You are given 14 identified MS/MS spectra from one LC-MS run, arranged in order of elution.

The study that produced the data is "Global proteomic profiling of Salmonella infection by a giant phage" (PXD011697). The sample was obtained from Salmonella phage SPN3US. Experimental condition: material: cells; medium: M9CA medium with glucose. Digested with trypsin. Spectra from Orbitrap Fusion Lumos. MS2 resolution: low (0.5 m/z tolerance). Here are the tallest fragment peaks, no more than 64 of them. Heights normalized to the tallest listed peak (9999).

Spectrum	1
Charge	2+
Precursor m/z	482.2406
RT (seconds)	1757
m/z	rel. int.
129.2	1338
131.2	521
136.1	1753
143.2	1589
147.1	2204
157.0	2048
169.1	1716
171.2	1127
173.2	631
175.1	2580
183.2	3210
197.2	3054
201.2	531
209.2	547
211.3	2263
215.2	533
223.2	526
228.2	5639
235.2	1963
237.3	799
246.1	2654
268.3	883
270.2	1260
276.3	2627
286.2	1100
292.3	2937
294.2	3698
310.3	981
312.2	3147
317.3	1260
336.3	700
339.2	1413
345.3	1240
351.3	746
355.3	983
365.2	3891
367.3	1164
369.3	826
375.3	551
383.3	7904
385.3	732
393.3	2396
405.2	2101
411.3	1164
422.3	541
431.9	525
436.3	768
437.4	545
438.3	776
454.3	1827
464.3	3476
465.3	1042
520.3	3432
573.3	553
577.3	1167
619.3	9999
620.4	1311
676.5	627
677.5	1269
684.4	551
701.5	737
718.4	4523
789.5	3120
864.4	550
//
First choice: SSAVVDETR
Est. probability: 99%
Precursor neutral mass: 962.467 Da | Order taken from the database: T8-R9
Annotated peaks: 147.1 -> a2+; 157.0 -> b2-H2O+; 175.1 -> b2+ or y1+; 228.2 -> b3-H2O+; 246.1 -> b3+; 276.3 -> y2+; 310.3 -> y5++; 345.3 -> b4+; 405.2 -> y3+; 520.3 -> y4+; 619.3 -> y5+; 620.4 -> y5+ isotope; 718.4 -> y6+; 789.5 -> y7+

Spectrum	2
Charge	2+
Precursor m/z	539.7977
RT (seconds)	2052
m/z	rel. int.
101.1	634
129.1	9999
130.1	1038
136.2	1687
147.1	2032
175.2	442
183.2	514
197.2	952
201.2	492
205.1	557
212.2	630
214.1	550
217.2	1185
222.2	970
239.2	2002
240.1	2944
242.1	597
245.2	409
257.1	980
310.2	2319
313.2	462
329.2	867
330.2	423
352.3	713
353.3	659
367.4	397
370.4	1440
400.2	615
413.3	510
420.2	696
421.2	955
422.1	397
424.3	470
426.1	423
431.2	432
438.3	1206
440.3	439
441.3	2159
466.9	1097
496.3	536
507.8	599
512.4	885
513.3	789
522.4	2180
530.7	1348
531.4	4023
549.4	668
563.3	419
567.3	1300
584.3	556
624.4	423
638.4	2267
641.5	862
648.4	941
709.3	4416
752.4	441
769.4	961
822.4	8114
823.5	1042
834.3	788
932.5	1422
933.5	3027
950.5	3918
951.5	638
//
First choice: KQLAAEQYK
Est. probability: 99%
Precursor neutral mass: 1077.581 Da | Order taken from the database: none
Annotated peaks: 101.1 -> a1+; 129.1 -> y1-H2O+; 136.2 -> imm. Y; 147.1 -> y1+; 239.2 -> b2-H2O+; 240.1 -> b2-NH3+; 257.1 -> b2+; 310.2 -> y2+; 352.3 -> b3-H2O+; 370.4 -> b3+; 413.3 -> a4+; 420.2 -> y3-H2O+; 421.2 -> y3-NH3+; 424.3 -> b4-NH3+; 438.3 -> y3+; 441.3 -> b4+; 466.9 -> b8++ or y8-H2O++; 512.4 -> b5+; 530.7 -> precursor-H2O++; 549.4 -> y4-H2O+; 567.3 -> y4+; 624.4 -> b6-NH3+; 638.4 -> y5+; 641.5 -> b6+; 709.3 -> y6+; 752.4 -> b7-NH3+; 769.4 -> b7+; 822.4 -> y7+; 823.5 -> y7+ isotope; 932.5 -> b8+; 933.5 -> y8-NH3+; 950.5 -> y8+; 951.5 -> y8+ isotope

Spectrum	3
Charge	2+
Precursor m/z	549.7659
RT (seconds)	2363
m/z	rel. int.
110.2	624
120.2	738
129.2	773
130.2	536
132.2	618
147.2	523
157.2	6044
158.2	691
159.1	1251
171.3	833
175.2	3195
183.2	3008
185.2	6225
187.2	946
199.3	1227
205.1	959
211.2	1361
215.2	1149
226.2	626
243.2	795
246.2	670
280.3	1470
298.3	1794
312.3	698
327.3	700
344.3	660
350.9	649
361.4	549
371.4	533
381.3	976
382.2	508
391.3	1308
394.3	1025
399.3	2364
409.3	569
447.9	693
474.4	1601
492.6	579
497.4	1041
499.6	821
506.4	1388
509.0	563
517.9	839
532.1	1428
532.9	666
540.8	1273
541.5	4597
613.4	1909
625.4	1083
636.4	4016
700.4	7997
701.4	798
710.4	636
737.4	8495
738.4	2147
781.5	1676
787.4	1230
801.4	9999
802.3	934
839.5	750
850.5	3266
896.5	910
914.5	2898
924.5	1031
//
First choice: SPITSGM[Oxidation]FSR
Est. probability: 99%
Source protein: Putative virion structural protein 10 (SPN3US_0084, G5DEH7) | Organism: Salmonella phage | Precursor neutral mass: 1097.517 Da | Order taken from the database: G6-M7, F8-S9
Annotated peaks: 120.2 -> imm. F; 157.2 -> a2+; 175.2 -> y1+; 185.2 -> b2+; 280.3 -> b3-H2O+; 298.3 -> b3+; 350.9 -> y6++; 371.4 -> a4+; 381.3 -> b4-H2O+; 391.3 -> y3-H2O+; 399.3 -> b4+; 409.3 -> y3+; 497.4 -> y9-H2O++; 506.4 -> y9++; 540.8 -> precursor-H2O++; 613.4 -> y5+; 700.4 -> y6+; 701.4 -> y6+ isotope; 801.4 -> y7+; 802.3 -> y7+ isotope; 896.5 -> y8-H2O+ or a9+; 914.5 -> y8+; 924.5 -> b9+

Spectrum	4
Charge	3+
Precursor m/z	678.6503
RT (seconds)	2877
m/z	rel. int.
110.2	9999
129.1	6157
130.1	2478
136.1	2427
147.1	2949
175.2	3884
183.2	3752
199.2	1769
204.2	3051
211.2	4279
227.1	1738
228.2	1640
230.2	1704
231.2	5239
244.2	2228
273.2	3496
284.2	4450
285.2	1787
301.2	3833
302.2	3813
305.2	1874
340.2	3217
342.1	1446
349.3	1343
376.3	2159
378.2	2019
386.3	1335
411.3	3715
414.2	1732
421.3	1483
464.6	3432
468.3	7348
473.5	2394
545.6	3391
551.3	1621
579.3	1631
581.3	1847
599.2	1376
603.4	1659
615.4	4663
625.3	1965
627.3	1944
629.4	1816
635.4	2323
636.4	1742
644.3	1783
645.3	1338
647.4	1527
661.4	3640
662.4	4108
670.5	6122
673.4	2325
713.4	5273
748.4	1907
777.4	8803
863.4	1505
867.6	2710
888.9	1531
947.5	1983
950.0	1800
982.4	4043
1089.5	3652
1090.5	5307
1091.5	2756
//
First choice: HYMFHTKPEDLTETER
Est. probability: 90%
Precursor neutral mass: 2032.929 Da | Order taken from the database: H1-Y2, M3-F4, H5-K7, P8-E9, T12-E15
Annotated peaks: 110.2 -> imm. H; 136.1 -> imm. Y; 175.2 -> y1+; 273.2 -> a2+; 301.2 -> b2+; 414.2 -> b3-H2O+; 473.5 -> b7++; 545.6 -> y9++; 579.3 -> b4+; 635.4 -> y5+; 748.4 -> y6+; 863.4 -> y7+; 867.6 -> y14++; 1089.5 -> y9+

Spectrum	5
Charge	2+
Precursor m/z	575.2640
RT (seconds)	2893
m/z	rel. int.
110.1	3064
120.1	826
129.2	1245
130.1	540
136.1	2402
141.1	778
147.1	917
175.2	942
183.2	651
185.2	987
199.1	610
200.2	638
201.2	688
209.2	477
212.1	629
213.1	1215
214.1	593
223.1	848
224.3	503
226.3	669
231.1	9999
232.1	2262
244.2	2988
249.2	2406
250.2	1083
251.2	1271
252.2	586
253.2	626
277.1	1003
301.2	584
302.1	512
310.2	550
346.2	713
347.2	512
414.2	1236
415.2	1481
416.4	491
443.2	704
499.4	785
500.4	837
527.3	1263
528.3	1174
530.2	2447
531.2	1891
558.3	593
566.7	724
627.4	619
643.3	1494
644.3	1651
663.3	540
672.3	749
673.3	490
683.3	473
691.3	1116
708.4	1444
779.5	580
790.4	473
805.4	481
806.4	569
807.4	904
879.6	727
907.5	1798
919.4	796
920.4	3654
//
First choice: LYLHYNDPD
Est. probability: 95%
Source protein: Putative virion structural protein 11 (SPN3US_0140, G5DEN3) | Organism: Salmonella phage | Precursor neutral mass: 1148.513 Da | Order taken from the database: L1-Y2, L3-H4, Y5-N6, P8-D9
Annotated peaks: 110.1 -> imm. H; 136.1 -> imm. Y; 213.1 -> y2-H2O+; 231.1 -> y2+; 249.2 -> a2+; 277.1 -> b2+; 346.2 -> y3+; 443.2 -> y4-NH3+; 527.3 -> b4+; 672.3 -> b5-H2O+; 919.4 -> b7+

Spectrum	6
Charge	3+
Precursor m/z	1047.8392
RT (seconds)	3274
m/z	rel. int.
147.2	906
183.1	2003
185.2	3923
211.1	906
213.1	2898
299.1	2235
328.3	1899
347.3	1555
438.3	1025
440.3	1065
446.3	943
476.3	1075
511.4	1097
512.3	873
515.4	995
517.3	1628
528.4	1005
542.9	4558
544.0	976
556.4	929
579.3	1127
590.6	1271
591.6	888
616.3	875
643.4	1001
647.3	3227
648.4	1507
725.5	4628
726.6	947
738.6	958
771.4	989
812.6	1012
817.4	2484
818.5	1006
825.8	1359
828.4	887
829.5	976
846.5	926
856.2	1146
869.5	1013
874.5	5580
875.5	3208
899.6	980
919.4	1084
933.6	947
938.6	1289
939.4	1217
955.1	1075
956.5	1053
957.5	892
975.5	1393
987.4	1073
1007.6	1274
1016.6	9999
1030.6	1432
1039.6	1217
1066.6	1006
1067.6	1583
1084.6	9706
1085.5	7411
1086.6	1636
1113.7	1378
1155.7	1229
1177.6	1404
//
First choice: IVDSNNNAQQNNTQTQDTAPLGGLGNETVK
Est. probability: 99%
Source protein: Uncharacterized protein (SPN3US_0022, G5DEB5) | Organism: Salmonella phage | Precursor neutral mass: 3140.496 Da | Order taken from the database: I1-V2, S4-N6, N7-A8, Q10-T18, G23-L24, G25-N26, T28-V29
Annotated peaks: 147.2 -> y1+; 185.2 -> a2+; 213.1 -> b2+; 328.3 -> b3+; 347.3 -> y3+; 476.3 -> y4+; 511.4 -> b5-H2O+; 542.9 -> y11++ or b10++; 643.4 -> b6+; 647.3 -> y6+; 648.4 -> y6+ isotope; 817.4 -> y8+; 818.5 -> y8+ isotope; 828.4 -> b8+; 874.5 -> y9+; 875.5 -> y9+ isotope; 956.5 -> b9+; 987.4 -> y10+; 1066.6 -> b10-H2O+ or y11-H2O+; 1067.6 -> y11-NH3+ or b10-NH3+; 1084.6 -> y11+; 1085.5 -> y11+ isotope; 1155.7 -> y12+

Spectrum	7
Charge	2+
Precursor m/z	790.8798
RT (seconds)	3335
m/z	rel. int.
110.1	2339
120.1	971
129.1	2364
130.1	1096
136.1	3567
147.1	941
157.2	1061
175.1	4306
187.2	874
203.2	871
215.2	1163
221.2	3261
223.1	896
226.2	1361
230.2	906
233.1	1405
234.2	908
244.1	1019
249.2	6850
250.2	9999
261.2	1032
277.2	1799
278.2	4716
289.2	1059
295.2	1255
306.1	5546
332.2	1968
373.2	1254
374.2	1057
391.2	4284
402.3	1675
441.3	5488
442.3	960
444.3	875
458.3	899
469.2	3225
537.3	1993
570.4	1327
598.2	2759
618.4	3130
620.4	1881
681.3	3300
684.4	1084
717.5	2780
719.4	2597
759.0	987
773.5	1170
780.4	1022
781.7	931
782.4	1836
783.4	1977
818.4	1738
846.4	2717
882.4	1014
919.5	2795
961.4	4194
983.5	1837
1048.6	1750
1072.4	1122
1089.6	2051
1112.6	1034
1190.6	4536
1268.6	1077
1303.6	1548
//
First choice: NYLTQDEVSELNR
Est. probability: 99%
Precursor neutral mass: 1579.745 Da | Order taken from the database: N1-Y2, D6-E7, S9-E10
Annotated peaks: 136.1 -> imm. Y; 157.2 -> y1-H2O+; 175.1 -> y1+; 250.2 -> a2+; 278.2 -> b2+; 289.2 -> y2+; 373.2 -> b3-H2O+; 391.2 -> b3+; 402.3 -> y3+; 618.4 -> y5+; 620.4 -> b5+; 717.5 -> y6+; 846.4 -> y7+ or b7-H2O+; 961.4 -> y8+; 1089.6 -> y9+; 1190.6 -> y10+; 1303.6 -> y11+

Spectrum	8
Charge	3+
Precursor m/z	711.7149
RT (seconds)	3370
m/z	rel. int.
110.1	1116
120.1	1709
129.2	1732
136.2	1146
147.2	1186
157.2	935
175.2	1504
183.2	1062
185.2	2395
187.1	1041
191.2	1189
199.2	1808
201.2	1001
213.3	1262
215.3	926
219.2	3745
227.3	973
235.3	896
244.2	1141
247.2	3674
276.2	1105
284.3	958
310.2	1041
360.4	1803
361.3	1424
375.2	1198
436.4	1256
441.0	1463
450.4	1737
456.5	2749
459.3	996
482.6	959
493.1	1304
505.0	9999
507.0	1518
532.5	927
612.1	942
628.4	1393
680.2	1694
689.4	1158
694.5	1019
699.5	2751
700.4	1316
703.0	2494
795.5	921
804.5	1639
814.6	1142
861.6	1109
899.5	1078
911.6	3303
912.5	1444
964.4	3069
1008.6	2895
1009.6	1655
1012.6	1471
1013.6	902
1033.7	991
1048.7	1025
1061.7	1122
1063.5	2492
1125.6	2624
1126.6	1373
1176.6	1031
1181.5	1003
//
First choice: M[Oxidation]AQGERPLILPPDAPMRPK
Est. probability: 99%
Precursor neutral mass: 2132.123 Da | Order taken from the database: M1-A2, Q3-R6, P7-L8, P15-R17
Annotated peaks: 120.1 -> a1+; 129.2 -> y1-H2O+; 147.2 -> y1+; 191.2 -> a2+; 219.2 -> b2+; 244.2 -> y2+; 450.4 -> b8++; 456.5 -> y8++; 505.0 -> y9++; 507.0 -> b9++; 612.1 -> b11++; 628.4 -> y5+; 689.4 -> b6+; 699.5 -> y6+; 700.4 -> y6+ isotope; 814.6 -> y7+; 899.5 -> b8+; 911.6 -> y8+; 912.5 -> y8+ isotope; 1008.6 -> y9+; 1009.6 -> y9+ isotope; 1012.6 -> b9+; 1013.6 -> b9+ isotope; 1125.6 -> b10+; 1126.6 -> b10+ isotope

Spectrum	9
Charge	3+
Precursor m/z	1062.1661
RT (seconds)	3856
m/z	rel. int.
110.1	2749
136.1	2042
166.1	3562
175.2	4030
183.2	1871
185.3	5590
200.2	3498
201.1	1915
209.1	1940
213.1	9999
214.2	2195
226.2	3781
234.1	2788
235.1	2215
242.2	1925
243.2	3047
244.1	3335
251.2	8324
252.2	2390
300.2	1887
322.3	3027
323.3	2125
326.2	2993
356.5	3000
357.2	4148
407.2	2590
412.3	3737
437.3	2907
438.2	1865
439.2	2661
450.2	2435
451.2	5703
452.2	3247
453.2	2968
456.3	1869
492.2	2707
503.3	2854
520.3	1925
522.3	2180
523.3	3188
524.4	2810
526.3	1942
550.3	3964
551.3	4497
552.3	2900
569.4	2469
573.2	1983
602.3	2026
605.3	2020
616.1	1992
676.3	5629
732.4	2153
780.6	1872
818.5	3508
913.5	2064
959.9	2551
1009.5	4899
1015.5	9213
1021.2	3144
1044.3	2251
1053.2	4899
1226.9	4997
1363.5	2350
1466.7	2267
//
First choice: LVIENYPQGESEMVTMPNHPNKPEMGSR
Est. probability: 90%
Precursor neutral mass: 3183.476 Da | Order taken from the database: L1-V2, E4-N5, P7-E10, S11-E12, M13-M16, N18-H19, P20-K22, P23-E24, M25-S27
Annotated peaks: 110.1 -> imm. H; 136.1 -> imm. Y; 175.2 -> y1+; 185.3 -> a2+; 213.1 -> b2+; 326.2 -> b3+; 437.3 -> b4-H2O+; 450.2 -> y4+; 551.3 -> b5-H2O+; 569.4 -> b5+; 676.3 -> y6+; 732.4 -> b6+; 818.5 -> y22+++; 913.5 -> y16++; 959.9 -> b17++; 1015.5 -> y9+; 1021.2 -> y18++; 1226.9 -> y22++; 1363.5 -> y12+

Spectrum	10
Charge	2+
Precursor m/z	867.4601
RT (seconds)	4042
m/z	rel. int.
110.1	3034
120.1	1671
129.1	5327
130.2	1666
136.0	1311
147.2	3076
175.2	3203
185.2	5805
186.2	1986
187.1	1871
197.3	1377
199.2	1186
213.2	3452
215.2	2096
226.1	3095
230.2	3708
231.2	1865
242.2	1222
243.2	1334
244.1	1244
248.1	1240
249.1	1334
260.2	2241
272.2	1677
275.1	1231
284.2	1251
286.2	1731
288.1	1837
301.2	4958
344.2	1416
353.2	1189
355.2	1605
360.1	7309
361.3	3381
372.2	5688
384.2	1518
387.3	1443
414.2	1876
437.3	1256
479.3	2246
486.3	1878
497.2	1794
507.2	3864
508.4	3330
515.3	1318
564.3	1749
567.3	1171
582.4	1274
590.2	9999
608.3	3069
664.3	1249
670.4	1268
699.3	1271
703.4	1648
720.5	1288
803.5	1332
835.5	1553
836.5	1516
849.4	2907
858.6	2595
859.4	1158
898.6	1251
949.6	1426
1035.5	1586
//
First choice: NDALTLAHIDALNPQK
Est. probability: 99%
Precursor neutral mass: 1732.906 Da | Order taken from the database: N1-D2, L6-A7, A11-L12
Annotated peaks: 110.1 -> imm. H; 129.1 -> y1-H2O+; 147.2 -> y1+; 213.2 -> b2-NH3+; 230.2 -> b2+; 275.1 -> y2+; 284.2 -> b3-NH3+; 301.2 -> b3+; 355.2 -> y3-NH3+; 372.2 -> y3+; 414.2 -> b4+; 486.3 -> y4+; 497.2 -> b5-H2O+; 515.3 -> b5+; 582.4 -> y5-NH3+; 670.4 -> y6+; 699.3 -> b7+; 858.6 -> precursor-H2O++; 898.6 -> y8+; 949.6 -> b9+; 1035.5 -> y9+

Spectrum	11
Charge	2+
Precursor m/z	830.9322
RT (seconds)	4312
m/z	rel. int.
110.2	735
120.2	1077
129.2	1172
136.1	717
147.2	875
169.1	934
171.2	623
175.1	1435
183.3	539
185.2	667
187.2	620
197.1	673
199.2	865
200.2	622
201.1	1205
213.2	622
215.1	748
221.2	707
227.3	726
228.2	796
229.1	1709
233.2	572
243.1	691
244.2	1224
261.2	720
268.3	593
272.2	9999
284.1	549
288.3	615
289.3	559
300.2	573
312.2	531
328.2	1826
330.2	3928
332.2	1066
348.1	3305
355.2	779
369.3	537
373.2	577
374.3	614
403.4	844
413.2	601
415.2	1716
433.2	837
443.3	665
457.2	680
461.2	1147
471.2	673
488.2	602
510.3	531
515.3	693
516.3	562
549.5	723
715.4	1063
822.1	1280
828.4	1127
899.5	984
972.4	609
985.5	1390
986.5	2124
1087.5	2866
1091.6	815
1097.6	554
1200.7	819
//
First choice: EAM[Oxidation]IITSALSIQDPR
Est. probability: 99%
Precursor neutral mass: 1659.850 Da | Order taken from the database: E1-A2, S10-I11, Q12-D13
Annotated peaks: 175.1 -> y1+; 201.1 -> b2+; 272.2 -> y2+; 330.2 -> b3-H2O+; 348.1 -> b3+; 369.3 -> y3-H2O+; 433.2 -> a4+; 443.3 -> b4-H2O+; 461.2 -> b4+; 515.3 -> y4+; 715.4 -> y6+; 822.1 -> precursor-H2O++; 828.4 -> y7+; 899.5 -> y8+; 986.5 -> y9+; 1087.5 -> y10+; 1200.7 -> y11+

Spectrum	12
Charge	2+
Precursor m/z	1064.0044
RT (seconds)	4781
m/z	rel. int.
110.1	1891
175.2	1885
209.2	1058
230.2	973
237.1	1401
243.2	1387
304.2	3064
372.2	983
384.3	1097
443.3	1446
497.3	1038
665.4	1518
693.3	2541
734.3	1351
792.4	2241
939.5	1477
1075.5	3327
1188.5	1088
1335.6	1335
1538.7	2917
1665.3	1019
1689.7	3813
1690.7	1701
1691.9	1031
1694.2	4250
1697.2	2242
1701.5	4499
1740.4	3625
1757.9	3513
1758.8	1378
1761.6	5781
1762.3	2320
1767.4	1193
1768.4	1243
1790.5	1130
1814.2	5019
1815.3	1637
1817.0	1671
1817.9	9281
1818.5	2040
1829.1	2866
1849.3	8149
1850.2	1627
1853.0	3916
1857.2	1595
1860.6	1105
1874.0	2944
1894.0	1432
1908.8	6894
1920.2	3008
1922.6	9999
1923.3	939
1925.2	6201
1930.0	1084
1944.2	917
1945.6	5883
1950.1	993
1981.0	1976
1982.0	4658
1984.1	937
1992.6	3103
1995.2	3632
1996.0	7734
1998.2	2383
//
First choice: LEEALHVFIPEDEWDER
Est. probability: 90%
Precursor neutral mass: 2125.994 Da | Order taken from the database: L1-E2, L5-H6, P10-D12, E13-D15
Annotated peaks: 110.1 -> imm. H; 175.2 -> y1+; 243.2 -> b2+; 304.2 -> y2+; 372.2 -> b3+; 443.3 -> b4+; 665.4 -> a6+; 693.3 -> b6+; 734.3 -> y5+; 792.4 -> b7+; 939.5 -> b8+; 1075.5 -> y8+; 1188.5 -> y9+; 1335.6 -> y10+

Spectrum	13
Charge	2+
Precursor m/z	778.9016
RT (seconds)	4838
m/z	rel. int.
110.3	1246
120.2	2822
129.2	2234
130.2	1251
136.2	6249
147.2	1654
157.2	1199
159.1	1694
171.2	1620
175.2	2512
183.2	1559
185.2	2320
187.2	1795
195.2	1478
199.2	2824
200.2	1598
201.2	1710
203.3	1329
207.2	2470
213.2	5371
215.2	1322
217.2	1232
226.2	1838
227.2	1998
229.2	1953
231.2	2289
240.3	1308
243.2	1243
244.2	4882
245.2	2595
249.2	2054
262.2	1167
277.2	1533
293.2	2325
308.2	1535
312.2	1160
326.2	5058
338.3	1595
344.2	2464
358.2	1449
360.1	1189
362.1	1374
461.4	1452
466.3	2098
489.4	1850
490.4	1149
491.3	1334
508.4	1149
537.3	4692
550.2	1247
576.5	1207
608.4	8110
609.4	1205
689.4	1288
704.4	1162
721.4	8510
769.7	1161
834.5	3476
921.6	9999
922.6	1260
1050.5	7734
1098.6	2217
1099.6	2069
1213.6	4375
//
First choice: ETLYESLLAAQYR
Est. probability: 99%
Precursor neutral mass: 1555.789 Da | Order taken from the database: E1-T2
Annotated peaks: 136.2 -> imm. Y; 157.2 -> y1-H2O+; 175.2 -> y1+; 203.3 -> a2+; 213.2 -> b2-H2O+; 231.2 -> b2+; 326.2 -> b3-H2O+; 338.3 -> y2+; 344.2 -> b3+; 461.4 -> y8++; 466.3 -> y3+; 489.4 -> b4-H2O+; 537.3 -> y4+; 608.4 -> y5+; 609.4 -> y5+ isotope; 704.4 -> y6-NH3+; 721.4 -> y6+; 834.5 -> y7+; 921.6 -> y8+; 922.6 -> y8+ isotope; 1050.5 -> y9+; 1213.6 -> y10+

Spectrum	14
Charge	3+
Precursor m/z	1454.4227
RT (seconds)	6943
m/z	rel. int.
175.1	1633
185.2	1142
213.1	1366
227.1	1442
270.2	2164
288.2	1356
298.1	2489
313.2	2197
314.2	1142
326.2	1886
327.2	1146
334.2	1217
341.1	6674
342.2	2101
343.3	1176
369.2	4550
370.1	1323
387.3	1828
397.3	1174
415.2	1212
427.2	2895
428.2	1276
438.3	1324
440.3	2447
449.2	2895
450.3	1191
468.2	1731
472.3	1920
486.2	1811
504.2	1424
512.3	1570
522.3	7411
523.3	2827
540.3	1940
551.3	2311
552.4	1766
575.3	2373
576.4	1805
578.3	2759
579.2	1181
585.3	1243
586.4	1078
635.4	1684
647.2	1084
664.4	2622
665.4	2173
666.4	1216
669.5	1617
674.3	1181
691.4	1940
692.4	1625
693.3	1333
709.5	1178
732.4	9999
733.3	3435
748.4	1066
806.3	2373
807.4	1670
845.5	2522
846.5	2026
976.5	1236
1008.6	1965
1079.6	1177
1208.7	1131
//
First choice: AYSEALIAQHVTGTGVINPDLYNALVDNNVEAYLPLPHLR
Est. probability: 90%
Source protein: Uncharacterized protein (SPN3US_0201, G5DEU4) | Organism: Salmonella phage | Precursor neutral mass: 4360.246 Da | Order taken from the database: A1-I7, A8-V30, L36-P37
Annotated peaks: 175.1 -> y1+; 213.1 -> y3++; 270.2 -> y2-H2O+; 288.2 -> y2+; 504.2 -> b5-H2O+ or y4-H2O+; 522.3 -> y4+ or b5+; 540.3 -> y9++; 635.4 -> y5+; 732.4 -> y6+; 733.3 -> y6+ isotope; 748.4 -> b7+; 845.5 -> y7+; 1008.6 -> y8+; 1079.6 -> y9+; 1208.7 -> y10+